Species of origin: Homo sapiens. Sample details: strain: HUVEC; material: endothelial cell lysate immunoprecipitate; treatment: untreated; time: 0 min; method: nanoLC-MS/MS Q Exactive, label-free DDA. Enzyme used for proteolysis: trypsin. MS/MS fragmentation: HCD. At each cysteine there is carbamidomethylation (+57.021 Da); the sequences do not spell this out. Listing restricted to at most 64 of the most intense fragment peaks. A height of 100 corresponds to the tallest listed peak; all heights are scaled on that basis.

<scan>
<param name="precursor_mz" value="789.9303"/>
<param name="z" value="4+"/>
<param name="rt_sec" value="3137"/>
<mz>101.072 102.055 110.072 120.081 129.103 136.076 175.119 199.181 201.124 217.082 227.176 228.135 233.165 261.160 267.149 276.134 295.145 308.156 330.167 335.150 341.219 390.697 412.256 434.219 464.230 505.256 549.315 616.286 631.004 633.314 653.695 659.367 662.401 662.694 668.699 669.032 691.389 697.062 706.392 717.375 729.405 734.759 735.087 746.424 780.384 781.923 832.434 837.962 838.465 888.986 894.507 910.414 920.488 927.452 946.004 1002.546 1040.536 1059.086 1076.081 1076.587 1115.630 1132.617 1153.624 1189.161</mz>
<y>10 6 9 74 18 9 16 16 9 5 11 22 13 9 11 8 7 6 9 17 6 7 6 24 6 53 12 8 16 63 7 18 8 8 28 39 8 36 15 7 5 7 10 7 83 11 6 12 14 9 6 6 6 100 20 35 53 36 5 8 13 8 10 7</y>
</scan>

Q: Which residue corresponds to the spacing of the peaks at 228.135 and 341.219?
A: Gap of 113.084 observed, consistent with residue mass 113.084 for leucine or isoleucine (L/I).

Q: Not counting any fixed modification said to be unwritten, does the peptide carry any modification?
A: No, there is none to report.

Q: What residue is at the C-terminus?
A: Residue: arginine (R).

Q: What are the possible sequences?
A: AGVLAHLEEERDLKITDIIIFFQAVCR
Posterior probability: 0.99

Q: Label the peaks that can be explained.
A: a2 = 101.072 | E immonium = 102.055 | H immonium = 110.072 | F immonium = 120.081 | y1 = 175.119 | II-CO internal = 199.181 | TD internal = 217.082 | II internal = 227.176 | b3 = 228.135 | IF-CO internal = 233.165 | IF internal = 261.160 | FF-CO internal = 267.149 | FQ internal = 276.134 | FF internal = 295.145 | ITD internal = 330.167 | y2 = 335.150 | b4 = 341.219 | y6++ = 390.697 | b5 = 412.256 | y3 = 434.219 | y7++ = 464.230 | y4 = 505.256 | b6 = 549.315 | y5-NH3 = 616.286 | b17+++ = 631.004 | y5 = 633.314 | b7 = 662.401 | b18+++ = 668.699 | b18+++ isotope = 669.032 | b19+++ = 706.392 | b13++ = 717.375 | y6 = 780.384 | y20+++ = 832.434 | b15++ = 837.962 | b15++ isotope = 838.465 | b9 = 920.488 | y7 = 927.452 | b17++ = 946.004 | b18++ = 1002.546 | y8 = 1040.536 | b19++ = 1059.086 | b20++ = 1115.630 | y9 = 1153.624 | b21++ = 1189.161

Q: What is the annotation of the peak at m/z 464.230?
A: The identity of the m/z 464.230 peak is y7++: the last 7 residues (FFQAVCR), charge 2+.

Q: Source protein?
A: Myosin-10 (MYH10, P35580), residues 772 to 798.

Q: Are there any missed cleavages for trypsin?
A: 2 altogether: after R11 and K14.

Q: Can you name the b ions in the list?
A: b3, b4, b5, b6, b7, b9, b13, b15, b17, b18, b19, b20 and b21.